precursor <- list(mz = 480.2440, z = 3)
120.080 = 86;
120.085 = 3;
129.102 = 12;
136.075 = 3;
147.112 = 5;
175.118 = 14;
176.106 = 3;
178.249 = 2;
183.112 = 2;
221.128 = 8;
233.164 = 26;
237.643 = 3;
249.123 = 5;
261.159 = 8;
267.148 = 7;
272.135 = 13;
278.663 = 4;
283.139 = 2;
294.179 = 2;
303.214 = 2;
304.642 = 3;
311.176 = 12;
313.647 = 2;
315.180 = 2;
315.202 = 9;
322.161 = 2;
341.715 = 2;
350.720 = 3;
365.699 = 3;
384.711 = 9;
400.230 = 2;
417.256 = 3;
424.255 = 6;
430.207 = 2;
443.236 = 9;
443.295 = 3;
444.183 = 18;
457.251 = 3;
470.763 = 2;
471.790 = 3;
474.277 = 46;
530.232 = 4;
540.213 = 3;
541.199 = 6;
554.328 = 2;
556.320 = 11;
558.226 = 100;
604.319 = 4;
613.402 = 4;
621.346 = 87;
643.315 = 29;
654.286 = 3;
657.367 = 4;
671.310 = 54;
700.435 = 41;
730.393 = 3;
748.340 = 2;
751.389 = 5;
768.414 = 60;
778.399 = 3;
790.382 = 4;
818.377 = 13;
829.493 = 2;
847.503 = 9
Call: RDGDNIFFGNKR 0.99
PTMs: none
Molecular formula: C62H95N21O19
Matched intensity: 72%
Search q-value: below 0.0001
Protein match: Uncharacterized protein (CTI18_03575, A0A2G8IAC2)
Taxon: Prevotella intermedia
Order taken from the database: R1-D2, G3-D4
Peak identities:
120.080 = 86 "F immonium";
120.085 = 3 "none";
129.102 = 12 "none";
136.075 = 3 "none";
147.112 = 5 "none";
175.118 = 14 "y(1)";
176.106 = 3 "none";
178.249 = 2 "none";
183.112 = 2 "none";
221.128 = 8 "none";
233.164 = 26 "none";
237.643 = 3 "y(4)++";
249.123 = 5 "none";
261.159 = 8 "none";
267.148 = 7 "none";
272.135 = 13 "b(2)";
278.663 = 4 "none";
283.139 = 2 "none";
294.179 = 2 "none";
303.214 = 2 "y(2)";
304.642 = 3 "none";
311.176 = 12 "y(5)++";
313.647 = 2 "none";
315.180 = 2 "none";
315.202 = 9 "none";
322.161 = 2 "none";
341.715 = 2 "none";
350.720 = 3 "none";
365.699 = 3 "none";
384.711 = 9 "y(6)++";
400.230 = 2 "y(3)-NH3";
417.256 = 3 "y(3)";
424.255 = 6 "none";
430.207 = 2 "none";
443.236 = 9 "none";
443.295 = 3 "none";
444.183 = 18 "b(4)";
457.251 = 3 "y(4)-NH3";
470.763 = 2 "none";
471.790 = 3 "none";
474.277 = 46 "y(4)";
530.232 = 4 "a(5)";
540.213 = 3 "b(5)-H2O";
541.199 = 6 "b(5)-NH3";
554.328 = 2 "none";
556.320 = 11 "none";
558.226 = 100 "b(5)";
604.319 = 4 "y(5)-NH3";
613.402 = 4 "none";
621.346 = 87 "y(5)";
643.315 = 29 "a(6)";
654.286 = 3 "b(6)-NH3";
657.367 = 4 "none";
671.310 = 54 "b(6)";
700.435 = 41 "none";
730.393 = 3 "none";
748.340 = 2 "none";
751.389 = 5 "y(6)-NH3";
768.414 = 60 "y(6)";
778.399 = 3 "none";
790.382 = 4 "a(7)";
818.377 = 13 "b(7)";
829.493 = 2 "none";
847.503 = 9 "none"
Probable second peptide in the scan: LFSGLKPAK, 2+, precursor 480.80. Ions: y(1) 147.112, b(2) 261.159, y(3) 315.202, y(4) 443.295, y(6) 613.402, y(7) 700.435, y(8) 847.503

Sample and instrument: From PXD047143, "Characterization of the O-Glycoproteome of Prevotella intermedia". Biological source: Prevotella intermedia ATCC 25611 = DSM 20706. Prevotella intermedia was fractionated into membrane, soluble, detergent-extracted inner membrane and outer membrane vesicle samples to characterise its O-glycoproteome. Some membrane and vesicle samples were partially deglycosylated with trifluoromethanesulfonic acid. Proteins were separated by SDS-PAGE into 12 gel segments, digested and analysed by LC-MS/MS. Recorded for this sample: strain: ATCC 25611. The proteins underwent trypsin digestion. Spectrometer: Orbitrap Fusion Lumos.